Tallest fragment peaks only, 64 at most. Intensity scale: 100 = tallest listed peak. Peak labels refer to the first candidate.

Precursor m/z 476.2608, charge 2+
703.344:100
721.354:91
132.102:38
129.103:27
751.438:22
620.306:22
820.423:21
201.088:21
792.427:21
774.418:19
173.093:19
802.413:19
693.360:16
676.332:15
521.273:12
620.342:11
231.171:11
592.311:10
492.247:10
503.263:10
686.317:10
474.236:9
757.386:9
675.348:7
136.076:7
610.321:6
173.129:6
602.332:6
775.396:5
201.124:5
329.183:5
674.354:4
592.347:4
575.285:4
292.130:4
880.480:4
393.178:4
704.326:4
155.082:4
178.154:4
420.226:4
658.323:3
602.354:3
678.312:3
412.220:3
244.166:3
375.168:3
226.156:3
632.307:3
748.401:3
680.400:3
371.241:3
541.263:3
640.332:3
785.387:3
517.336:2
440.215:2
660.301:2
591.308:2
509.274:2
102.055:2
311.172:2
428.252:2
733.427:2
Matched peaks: 132.102 = y1, 231.171 = y2, 751.438 = y6, 880.480 = y7, 201.088 = b2, 329.183 = b3, 492.247 = b4, 620.306 = b5, 721.354 = b6, 820.423 = b7, 733.427 = y6-H2O, 311.172 = b3-H2O, 474.236 = b4-H2O, 703.344 = b6-H2O, 704.326 = b6-NH3, 802.413 = b7-H2O, 173.093 = a2, 592.311 = a5, 693.360 = a6, 792.427 = a7, 173.129 = internal TV-CO, 201.124 = internal TV, 292.130 = internal YQ, 375.168 = internal YQT-H2O, 393.178 = internal YQT, 420.226 = internal KYQ, 521.273 = internal KYQT, 102.055 = imm(E), 136.076 = imm(Y)
Candidate peptides:
  AEKYQTVI, probability 99%
Intensity explained: 71%; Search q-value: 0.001; Species: Homo sapiens; Precursor neutral mass: 950.507 Da; Stretches of unproven order: none

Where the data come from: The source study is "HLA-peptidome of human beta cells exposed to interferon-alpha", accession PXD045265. Sample species: Homo sapiens. The sample: strain: ECN90 beta-cell line; material: pancreatic beta cells; treatment: interferon-alpha; fraction: odd HPLC fractions pool. Protease treatment was omitted before the peptides were measured. Spectra were acquired on Q Exactive HF.